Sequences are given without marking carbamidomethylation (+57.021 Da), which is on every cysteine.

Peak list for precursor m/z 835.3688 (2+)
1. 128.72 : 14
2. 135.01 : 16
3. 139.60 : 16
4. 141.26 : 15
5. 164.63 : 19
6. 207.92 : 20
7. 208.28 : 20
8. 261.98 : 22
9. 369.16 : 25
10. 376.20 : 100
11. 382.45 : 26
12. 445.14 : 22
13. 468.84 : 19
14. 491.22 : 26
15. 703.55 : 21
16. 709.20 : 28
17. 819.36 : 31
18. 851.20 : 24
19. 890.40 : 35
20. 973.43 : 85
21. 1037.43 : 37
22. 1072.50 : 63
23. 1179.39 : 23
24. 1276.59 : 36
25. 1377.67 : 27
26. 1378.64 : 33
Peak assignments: 376.20 [y3], 1072.50 [y10-64], 1037.43 [y9], 1276.59 [y12-64], 890.40 [y8], 819.36 [y7], 491.22 [y4], 369.16 [b4-18]
First choice: MPTGFVM(ox)ANDVDNSR
Match confidence: fairly confident
PTMs: oxidation on M7
Molecular formula: C68H108N20O25S2
Error: -0.3 ppm
Intensity explained: 44%
Cleavages seen: 5 of 14
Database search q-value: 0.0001
Neutral mass: 1668.723 Da
Order not shown by the fragments: M1-V6, N9-V11, N13-R15

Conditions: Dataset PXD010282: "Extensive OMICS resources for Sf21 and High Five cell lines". Species in the dataset: Spodoptera frugiperda and Trichoplusia ni. Recorded for this sample: strain: High Five; material: cells; extract: tryptic peptides, high pH reversed-phase prefractionated; method: MaxQuant Andromeda peak list, HCD FTMS. Proteins were proteolysed with trypsin. Fragment m/z values are singly charged equivalents where a charge could be assigned, and as recorded otherwise.